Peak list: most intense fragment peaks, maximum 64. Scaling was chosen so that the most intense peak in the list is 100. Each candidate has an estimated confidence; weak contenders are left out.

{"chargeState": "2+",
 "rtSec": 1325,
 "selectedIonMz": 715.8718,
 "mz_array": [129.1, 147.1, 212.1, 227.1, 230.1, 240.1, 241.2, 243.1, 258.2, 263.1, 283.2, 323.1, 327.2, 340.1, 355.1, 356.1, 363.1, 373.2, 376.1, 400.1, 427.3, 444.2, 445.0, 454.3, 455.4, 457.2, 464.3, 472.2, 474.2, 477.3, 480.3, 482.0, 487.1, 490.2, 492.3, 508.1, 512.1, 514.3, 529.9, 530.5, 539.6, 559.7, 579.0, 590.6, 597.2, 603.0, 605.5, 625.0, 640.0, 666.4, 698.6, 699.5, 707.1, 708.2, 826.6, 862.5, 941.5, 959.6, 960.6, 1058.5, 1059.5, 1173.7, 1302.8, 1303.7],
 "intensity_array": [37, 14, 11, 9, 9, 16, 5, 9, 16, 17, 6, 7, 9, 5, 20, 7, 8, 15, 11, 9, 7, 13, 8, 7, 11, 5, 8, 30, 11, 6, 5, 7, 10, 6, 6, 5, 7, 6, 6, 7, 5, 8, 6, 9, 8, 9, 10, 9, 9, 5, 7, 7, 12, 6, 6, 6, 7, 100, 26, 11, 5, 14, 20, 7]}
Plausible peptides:
* KEDVPASVIESEK - 99%
Modifications: none | Precursor error: -0.7 ppm | Intensity explained: 63% | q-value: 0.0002 | Protein: Elongation factor Ts (tsf, B8I6D3) | Measured neutral mass: 1429.729 Da | Residues the ladder does not order: A6-V8, S11-E12
Labelled peaks:
ion	m/z
y1	147.1
y3	363.1
y4	492.3
y5	605.5
y8	862.5
y9	959.6
y9 2+	480.3
y10	1058.5
y10 2+	529.9
y11	1173.7
y12	1302.8
b2	258.2
b3	373.2
b4	472.2
b8	826.6
y1-H2O	129.1
y4-H2O	474.2
y9-H2O	941.5
b2-H2O	240.1
b3-H2O	355.1
b4-H2O	454.3
b4-NH3	455.4
a2	230.1
a4	444.2
a7	699.5
p-H2O 2+	707.1
y9 M+1	960.6
y10 M+1	1059.5
y12 M+1	1303.7

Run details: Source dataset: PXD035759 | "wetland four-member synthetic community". Experimental condition: organism: Ruminiclostridium cellulolyticum + Desulfovibrio vulgaris + Methanospirillum hungatei + Methanosaeta concilii; strain: H10 + Hildenborough + JF-1 + GP6; material: cells (quad-culture cell pellet); medium: modified VM medium with 10 g/L cellulose. The peptides come from proteins digested with trypsin. The measurements used LTQ Orbitrap Elite as the mass spectrometer and HCD for fragmentation. Fragment masses are of low resolution, good to about 0.5 m/z.